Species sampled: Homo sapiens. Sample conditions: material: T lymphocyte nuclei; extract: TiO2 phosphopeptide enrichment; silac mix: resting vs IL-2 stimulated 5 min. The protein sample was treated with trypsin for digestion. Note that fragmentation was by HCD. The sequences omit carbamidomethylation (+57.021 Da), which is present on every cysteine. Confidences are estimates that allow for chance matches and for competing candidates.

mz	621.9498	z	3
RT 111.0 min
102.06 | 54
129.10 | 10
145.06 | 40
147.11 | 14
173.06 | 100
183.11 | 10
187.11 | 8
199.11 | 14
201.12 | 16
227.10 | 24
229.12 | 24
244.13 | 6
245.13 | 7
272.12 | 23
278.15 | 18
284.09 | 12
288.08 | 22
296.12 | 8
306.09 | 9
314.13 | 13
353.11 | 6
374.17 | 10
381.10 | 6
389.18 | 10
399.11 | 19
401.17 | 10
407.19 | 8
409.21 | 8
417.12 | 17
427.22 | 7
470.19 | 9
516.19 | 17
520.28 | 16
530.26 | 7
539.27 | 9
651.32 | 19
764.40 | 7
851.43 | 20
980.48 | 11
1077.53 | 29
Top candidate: (carb)-EVEGDDVPESIMLEMK
Match confidence: 0.99
Mods: carbamylation on the N-terminus | Molecular formula: C77H126N18O31S2 | Error: -0.1 ppm | Backbone bonds with an ion: 12 of 15 | From protein: Heterogeneous nuclear ribonucleoprotein U-like protein 2 (HNRNPUL2, Q1KMD3) | Position in protein: 578-593 | Species: Homo sapiens | Order not shown by the fragments: G4-V7
Fragment annotation: 173.06 b1, 102.06 imm(E), 145.06 a1, 1077.53 y9, 229.12 internal VE, 227.10 internal PE, 272.12 b2, 288.08 internal GDD, 851.43 y7, 651.32 y5, 278.15 y2, 417.12 internal EGDD, 520.28 y4, 201.12 internal SI, 199.11 internal PE-28, 147.11 y1, 314.13 internal PES, 980.48 y8, 401.17 b3, 389.18 y3-18, 374.17 internal MLE, 183.11 internal SI-18, 129.10 y1-18, 539.27 y9^2, 296.12 internal PES-18, 407.19 y3, 245.13 internal IM, 530.26 y9-18^2, 764.40 y6, 427.22 internal PESI, 244.13 a2